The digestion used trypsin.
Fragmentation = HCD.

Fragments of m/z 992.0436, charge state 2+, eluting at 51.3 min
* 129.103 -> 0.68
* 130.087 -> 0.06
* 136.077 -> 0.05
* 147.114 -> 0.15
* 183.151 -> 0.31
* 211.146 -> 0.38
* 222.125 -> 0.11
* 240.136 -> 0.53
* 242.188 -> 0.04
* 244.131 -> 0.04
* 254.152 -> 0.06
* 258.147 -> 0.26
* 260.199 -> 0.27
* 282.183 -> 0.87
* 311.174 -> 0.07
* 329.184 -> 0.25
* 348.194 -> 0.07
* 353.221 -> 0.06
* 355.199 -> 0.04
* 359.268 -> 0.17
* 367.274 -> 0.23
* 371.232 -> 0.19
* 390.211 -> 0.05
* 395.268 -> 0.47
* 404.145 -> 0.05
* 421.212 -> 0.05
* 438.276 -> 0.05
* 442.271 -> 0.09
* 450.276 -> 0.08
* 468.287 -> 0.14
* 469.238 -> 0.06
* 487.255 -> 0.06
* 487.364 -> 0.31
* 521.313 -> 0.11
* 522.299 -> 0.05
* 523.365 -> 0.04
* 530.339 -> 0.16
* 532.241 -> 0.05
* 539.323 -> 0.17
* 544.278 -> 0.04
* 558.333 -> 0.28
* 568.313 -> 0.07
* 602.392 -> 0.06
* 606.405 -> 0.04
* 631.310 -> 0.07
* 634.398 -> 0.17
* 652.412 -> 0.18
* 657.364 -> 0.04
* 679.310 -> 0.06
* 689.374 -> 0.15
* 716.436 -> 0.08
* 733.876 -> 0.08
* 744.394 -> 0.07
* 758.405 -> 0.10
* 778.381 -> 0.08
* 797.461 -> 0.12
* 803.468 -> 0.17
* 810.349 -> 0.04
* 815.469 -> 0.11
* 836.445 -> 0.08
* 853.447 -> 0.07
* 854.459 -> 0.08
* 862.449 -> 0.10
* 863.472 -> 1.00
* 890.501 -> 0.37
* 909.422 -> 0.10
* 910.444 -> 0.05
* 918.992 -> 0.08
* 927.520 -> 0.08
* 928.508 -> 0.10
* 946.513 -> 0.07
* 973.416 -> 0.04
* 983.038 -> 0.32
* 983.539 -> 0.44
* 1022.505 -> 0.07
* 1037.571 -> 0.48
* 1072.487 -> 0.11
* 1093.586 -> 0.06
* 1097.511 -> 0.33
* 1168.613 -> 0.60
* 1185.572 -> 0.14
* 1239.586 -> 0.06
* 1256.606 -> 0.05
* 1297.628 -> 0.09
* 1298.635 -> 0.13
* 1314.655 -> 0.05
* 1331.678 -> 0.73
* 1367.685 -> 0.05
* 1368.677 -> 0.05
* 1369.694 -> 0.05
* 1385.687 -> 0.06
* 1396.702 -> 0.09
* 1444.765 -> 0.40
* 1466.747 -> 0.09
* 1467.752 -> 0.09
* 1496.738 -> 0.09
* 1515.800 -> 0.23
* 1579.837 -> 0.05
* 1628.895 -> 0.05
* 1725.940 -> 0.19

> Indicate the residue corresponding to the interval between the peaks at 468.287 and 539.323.
The peaks are 71.036 apart, matching alanine (A) with residue mass 71.037.

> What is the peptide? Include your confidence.
EKPLALYMFSSNDKVIK
Assignment confidence: very strong

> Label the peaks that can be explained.
m/z 147.114: y1
m/z 260.199: y2
m/z 359.268: y3
m/z 487.364: y4
m/z 602.392: y5
m/z 716.436: y6
m/z 803.468: y7
m/z 890.501: y8
m/z 1037.571: y9
m/z 1168.613: y10
m/z 1331.678: y11
m/z 1444.765: y12
m/z 1515.800: y13
m/z 758.405: y13^2+
m/z 1628.895: y14
m/z 1725.940: y15
m/z 863.472: y15^2+
m/z 927.520: y16^2+
m/z 258.147: b2
m/z 355.199: b3
m/z 468.287: b4
m/z 539.323: b5
m/z 652.412: b6
m/z 815.469: b7
m/z 946.513: b8
m/z 1093.586: b9
m/z 862.449: b15^2+
m/z 918.992: b16^2+
m/z 129.103: y1-H2O
m/z 130.087: y1-NH3
m/z 242.188: y2-H2O
m/z 1314.655: y11-NH3
m/z 240.136: b2-H2O
m/z 450.276: b4-H2O
m/z 521.313: b5-H2O
m/z 522.299: b5-NH3
m/z 634.398: b6-H2O
m/z 797.461: b7-H2O
m/z 928.508: b8-H2O
m/z 853.447: b15-H2O^2+
m/z 983.038: parent-H2O^2+
m/z 183.151: internal PL-CO
m/z 211.146: internal PL
m/z 244.131: internal DK
m/z 282.183: internal PLA
m/z 348.194: internal ALY
m/z 395.268: internal PLAL
m/z 404.145: internal SSND
m/z 558.333: internal PLALY
m/z 689.374: internal PLALYM
m/z 136.077: Y immonium
m/z 983.539: parent-H2O^2+ 13C

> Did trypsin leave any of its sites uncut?
1 in total, after K14.